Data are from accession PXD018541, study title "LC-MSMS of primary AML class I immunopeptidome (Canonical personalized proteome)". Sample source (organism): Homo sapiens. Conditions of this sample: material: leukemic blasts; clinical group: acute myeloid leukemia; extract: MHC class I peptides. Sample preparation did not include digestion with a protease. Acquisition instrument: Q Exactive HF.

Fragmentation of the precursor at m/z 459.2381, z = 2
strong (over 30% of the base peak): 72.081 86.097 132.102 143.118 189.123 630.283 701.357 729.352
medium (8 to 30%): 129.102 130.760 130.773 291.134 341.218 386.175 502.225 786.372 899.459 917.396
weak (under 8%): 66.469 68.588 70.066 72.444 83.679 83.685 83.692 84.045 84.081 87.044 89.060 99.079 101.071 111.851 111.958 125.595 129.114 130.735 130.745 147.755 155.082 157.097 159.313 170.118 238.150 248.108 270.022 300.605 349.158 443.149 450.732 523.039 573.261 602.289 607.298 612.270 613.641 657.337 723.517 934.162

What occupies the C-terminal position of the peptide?
Residue: leucine or isoleucine (L/I).

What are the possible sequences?
1. RESEAGVGL | 0.99

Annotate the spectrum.
72.081 -> imm V, 84.045 -> imm E-H2O, 86.097 -> imm L/I, 129.102 -> int GV-CO, 129.114 -> a1, 132.102 -> y1, 157.097 -> int GV, 189.123 -> y2, 502.225 -> b4, 573.261 -> b5, 602.289 -> a6, 612.270 -> b6-H2O, 630.283 -> b6, 701.357 -> a7, 729.352 -> b7, 786.372 -> b8

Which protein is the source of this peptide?
Apolipoprotein L6 (APOL6, Q9BWW8), residues 7 to 15.

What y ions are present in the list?
y1 and y2.

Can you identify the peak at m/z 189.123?
m/z 189.123 corresponds to y2, i.e. the last 2 residues (GL), charge 1+.

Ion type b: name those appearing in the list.
b4, b5, b6, b7 and b8.